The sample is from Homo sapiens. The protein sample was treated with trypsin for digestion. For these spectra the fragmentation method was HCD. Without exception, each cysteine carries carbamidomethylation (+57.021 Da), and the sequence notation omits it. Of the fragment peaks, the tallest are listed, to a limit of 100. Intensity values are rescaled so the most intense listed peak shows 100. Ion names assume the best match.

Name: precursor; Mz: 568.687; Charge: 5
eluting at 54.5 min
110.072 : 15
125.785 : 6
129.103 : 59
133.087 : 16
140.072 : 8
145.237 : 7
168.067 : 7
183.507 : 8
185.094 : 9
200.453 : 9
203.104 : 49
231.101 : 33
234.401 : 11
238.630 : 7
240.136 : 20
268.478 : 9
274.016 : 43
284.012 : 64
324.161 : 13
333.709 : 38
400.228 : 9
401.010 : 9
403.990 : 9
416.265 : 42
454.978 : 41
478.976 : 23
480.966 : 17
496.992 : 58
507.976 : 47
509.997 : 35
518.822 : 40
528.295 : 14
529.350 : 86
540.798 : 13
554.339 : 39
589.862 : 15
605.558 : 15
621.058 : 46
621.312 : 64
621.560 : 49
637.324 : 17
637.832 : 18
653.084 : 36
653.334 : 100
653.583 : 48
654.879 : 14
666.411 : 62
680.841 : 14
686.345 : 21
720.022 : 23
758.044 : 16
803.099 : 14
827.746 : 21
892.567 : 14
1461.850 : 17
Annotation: 416.265 (y4), 529.350 (y5), 666.411 (y6), 333.709 (y6++), 892.567 (y8), 518.822 (y10++), 554.339 (y11++), 589.862 (y12++), 528.295 (y15+++), 720.022 (y20+++), 827.746 (y23+++), 231.101 (b2), 203.104 (a2), 110.072 (H immonium)
Peptide call: TEKPPESDDEEM(ox)KEAAGSLLHLAGIR - 90%
Elemental formula: C119H195N33O45S | Explained intensity: 32% | Bonds covered: 11 of 25 | Species: Homo sapiens